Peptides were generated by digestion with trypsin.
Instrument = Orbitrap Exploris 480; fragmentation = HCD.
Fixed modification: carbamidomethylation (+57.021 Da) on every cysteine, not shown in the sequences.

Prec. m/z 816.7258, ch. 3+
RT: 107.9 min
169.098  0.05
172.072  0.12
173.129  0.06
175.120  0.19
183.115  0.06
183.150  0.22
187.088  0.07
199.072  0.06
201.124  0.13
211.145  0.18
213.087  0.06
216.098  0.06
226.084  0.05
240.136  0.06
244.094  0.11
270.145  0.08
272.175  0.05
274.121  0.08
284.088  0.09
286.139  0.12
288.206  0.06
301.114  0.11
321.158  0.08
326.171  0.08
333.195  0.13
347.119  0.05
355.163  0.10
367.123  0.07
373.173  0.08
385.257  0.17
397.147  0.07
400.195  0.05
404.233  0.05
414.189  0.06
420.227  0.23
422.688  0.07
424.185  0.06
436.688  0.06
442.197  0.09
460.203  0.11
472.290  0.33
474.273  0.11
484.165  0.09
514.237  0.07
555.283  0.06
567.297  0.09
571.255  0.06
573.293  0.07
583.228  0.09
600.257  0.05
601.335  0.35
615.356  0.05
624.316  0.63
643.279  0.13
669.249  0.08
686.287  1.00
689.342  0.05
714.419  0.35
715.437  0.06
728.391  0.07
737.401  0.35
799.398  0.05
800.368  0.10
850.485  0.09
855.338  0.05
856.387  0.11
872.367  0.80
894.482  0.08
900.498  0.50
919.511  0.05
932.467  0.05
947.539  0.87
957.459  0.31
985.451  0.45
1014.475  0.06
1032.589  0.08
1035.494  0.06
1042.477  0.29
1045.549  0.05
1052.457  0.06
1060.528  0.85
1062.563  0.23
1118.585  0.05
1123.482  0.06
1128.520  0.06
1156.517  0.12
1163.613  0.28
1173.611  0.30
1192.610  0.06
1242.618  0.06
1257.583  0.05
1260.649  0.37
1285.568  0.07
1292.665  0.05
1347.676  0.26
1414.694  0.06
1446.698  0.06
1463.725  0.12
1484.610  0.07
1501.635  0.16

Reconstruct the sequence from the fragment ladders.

The precursor at m/z 816.7258, charge 3+, has a neutral mass of 2447.156 Da.

y ladder, starting at 19.018 for water plus a proton, read from the C-terminus:
y2 333.195: +314.177 = a gap that may be K + W (this step gives no order)
y3 420.227: +87.032 = S
y4 567.297: +147.070 = F
y5 624.316: +57.019 = G
y6 737.401: +113.085 = L/I
y7 850.485: +113.084 = L/I
y8 947.539: +97.054 = P
y9 1062.563: +115.024 = D
y10 1163.613: +101.050 = T
y11 1292.665: +129.052 = E
y13 1463.725: +171.060 = a gap that may be G + N (this step gives no order)
Remainder from the last y ion to MH+: 984.44 = a gap of unknown composition

b ions, from the N-terminus, starting at a proton (1.007):
b(n) 400.195: +399.188 = a gap of unknown composition
b(n) 514.237: +114.042 = N
b(n) 571.255: +57.018 = G
b(n) 686.287: +115.032 = D
b(n) 872.367: +186.080 = W
b(n) 985.451: +113.084 = L/I
b(n) 1042.477: +57.026 = G
b(n) 1156.517: +114.040 = N
b(n) 1285.568: +129.051 = E
b(n) 1501.635: +216.067 = a gap that may be D + T, or E + S (this step gives no order)

That gives [399.188 Da]NGDWLGNETDPLLGFS[314.177 Da]; these steps do not settle the rest. Read L as L or I.

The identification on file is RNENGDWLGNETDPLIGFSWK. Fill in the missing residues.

- RNE: calculated 399.187, observed 399.188
- WK: calculated 314.174, observed 314.177
Calculated mass 2447.151 Da; observed 2447.156 Da.

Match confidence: 99%
Assigned peaks: 333.20 (y2), 420.23 (y3), 567.30 (y4), 624.32 (y5), 737.40 (y6), 850.49 (y7), 947.54 (y8), 474.27 (y8(2+)), 1062.56 (y9), 1163.61 (y10), 1292.67 (y11), 1463.73 (y13), 400.20 (b3), 514.24 (b4), 571.26 (b5), 686.29 (b6), 872.37 (b7), 436.69 (b7(2+)), 985.45 (b8), 1042.48 (b9), 1156.52 (b10), 1285.57 (b11), 643.28 (b11(2+)), 1501.64 (b13), 856.39 (b15(2+)), 1045.55 (y9-NH3), 1446.70 (y13-NH3), 855.34 (b7-NH3), 1484.61 (b13-NH3), 957.46 (a8), 1014.48 (a9), 1128.52 (a10), 172.07 (NG internal), 183.15 (PL-CO internal), 211.15 (PL internal), 213.09 (DP internal), 216.10 (NE-CO internal), 226.08 (NE-H2O internal), 244.09 (NE internal), 274.12 (SW internal), 301.11 (ENG internal), 326.17 (DPL internal), 615.36 (PLIGFS internal)